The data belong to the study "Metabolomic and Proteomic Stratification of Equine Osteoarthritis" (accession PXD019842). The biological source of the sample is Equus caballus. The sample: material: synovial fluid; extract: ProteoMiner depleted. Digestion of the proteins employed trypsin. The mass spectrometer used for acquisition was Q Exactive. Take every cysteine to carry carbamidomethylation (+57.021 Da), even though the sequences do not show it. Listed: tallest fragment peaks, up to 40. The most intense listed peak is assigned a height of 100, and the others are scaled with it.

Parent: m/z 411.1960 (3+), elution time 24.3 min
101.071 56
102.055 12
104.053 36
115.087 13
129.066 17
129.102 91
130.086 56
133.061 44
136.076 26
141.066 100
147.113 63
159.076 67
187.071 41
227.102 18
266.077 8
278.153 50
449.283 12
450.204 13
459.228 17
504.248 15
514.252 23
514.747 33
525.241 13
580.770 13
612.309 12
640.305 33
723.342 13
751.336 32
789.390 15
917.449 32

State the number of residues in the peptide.
Residue count: 11.

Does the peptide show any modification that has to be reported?
None.

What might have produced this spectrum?
* ADQGAERPEMK: 0.99

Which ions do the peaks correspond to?
101.071 = imm Q, 102.055 = imm E, 104.053 = imm M, 129.066 = internal GA, 129.102 = y(1)-H2O, 130.086 = y(1)-NH3, 147.113 = y(1), 159.076 = a(2), 187.071 = b(2), 227.102 = internal PE, 278.153 = y(2), 459.228 = y(8)^2, 504.248 = y(4), 514.252 = y(9)-H2O^2, 514.747 = y(9)-NH3^2, 580.770 = y(10)^2, 789.390 = y(6), 917.449 = y(8)

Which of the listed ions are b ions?
b2.

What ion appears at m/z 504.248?
The m/z 504.248 peak is y(4), meaning the last 4 residues (PEMK), charge 1+.